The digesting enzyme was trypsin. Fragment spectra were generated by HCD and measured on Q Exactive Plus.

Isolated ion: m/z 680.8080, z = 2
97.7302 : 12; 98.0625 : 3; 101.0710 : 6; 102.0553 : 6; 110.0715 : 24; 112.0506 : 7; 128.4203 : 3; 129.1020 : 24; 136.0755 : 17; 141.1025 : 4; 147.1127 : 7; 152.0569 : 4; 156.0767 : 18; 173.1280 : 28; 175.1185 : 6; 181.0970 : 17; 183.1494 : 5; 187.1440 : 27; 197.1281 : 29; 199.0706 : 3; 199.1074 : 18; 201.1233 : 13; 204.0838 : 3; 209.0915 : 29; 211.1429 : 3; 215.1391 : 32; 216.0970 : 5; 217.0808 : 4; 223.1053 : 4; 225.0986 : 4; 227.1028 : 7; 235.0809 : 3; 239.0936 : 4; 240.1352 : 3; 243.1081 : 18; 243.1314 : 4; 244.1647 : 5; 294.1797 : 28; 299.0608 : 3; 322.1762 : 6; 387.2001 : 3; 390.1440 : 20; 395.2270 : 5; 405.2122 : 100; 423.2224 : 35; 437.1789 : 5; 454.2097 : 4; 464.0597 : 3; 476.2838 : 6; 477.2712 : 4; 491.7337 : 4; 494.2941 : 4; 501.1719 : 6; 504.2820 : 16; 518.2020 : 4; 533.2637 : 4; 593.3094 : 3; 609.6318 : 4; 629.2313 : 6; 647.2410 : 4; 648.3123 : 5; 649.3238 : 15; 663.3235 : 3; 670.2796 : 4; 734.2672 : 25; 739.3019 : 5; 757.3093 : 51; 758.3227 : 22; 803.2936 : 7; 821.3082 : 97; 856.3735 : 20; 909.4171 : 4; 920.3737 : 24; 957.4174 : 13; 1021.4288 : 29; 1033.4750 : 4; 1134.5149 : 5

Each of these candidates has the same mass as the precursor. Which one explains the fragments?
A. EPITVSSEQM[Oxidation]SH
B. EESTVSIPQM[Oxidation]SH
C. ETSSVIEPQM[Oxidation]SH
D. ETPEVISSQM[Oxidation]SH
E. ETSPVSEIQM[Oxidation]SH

A = EPITVSSEQM[Oxidation]SH. b and y ions that find a matching peak: 11 for A, 4 for B, 4 for C, 5 for D and 4 for E.

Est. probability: 99%
Annotated peaks:
101.0710 → immonium Q
102.0553 → a1
110.0715 → immonium H
156.0767 → y1
199.1074 → a2
209.0915 → b2-18
225.0986 → y2-18
227.1028 → b2
243.1081 → y2
322.1762 → b3-18
390.1440 → y3
423.2224 → b4-18
501.1719 → y4-17
518.2020 → y4
629.2313 → y5-18
647.2410 → y5
670.2796 → y6-64
734.2672 → y6
757.3093 → y7-64
803.2936 → y7-18
821.3082 → y7
856.3735 → y8-64
920.3737 → y8
1021.4288 → y9
1134.5149 → y10